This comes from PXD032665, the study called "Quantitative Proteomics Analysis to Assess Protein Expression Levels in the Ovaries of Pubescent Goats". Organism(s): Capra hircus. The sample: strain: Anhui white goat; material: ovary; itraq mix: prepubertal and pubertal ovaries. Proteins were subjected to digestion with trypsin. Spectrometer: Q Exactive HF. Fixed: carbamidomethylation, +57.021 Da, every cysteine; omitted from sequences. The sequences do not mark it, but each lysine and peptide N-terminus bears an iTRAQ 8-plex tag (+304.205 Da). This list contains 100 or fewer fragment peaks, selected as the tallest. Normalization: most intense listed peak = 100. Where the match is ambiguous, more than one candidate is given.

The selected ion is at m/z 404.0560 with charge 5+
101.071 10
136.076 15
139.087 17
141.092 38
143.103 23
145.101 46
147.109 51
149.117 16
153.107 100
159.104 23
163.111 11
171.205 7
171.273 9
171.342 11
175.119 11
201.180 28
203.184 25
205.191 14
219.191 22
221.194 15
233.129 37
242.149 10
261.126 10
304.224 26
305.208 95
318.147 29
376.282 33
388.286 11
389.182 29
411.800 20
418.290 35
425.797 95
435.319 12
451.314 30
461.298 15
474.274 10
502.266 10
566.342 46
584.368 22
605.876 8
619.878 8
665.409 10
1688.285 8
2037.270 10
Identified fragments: {"y1 +K": 451.314, "y2 +D": 566.342, "y3 +V": 665.409, "b1 +L": 418.290, "b2²⁺ +K": 425.797, "b5²⁺ +PYG": 584.368, "b6²⁺ +A": 619.878, "internal GAL": 242.149, "imm. Y": 136.076, "whole tag": 305.208}
Rank 1: LKPYGALVDK, probability 0.99
Mods: only the fixed ones
Chemical formula: C73[13C]21H158N21[15N]3O23
Backbone bonds with an ion: 7 of 9
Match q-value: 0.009
Measured neutral mass: 2015.244 Da
Order taken from the database: P3-G5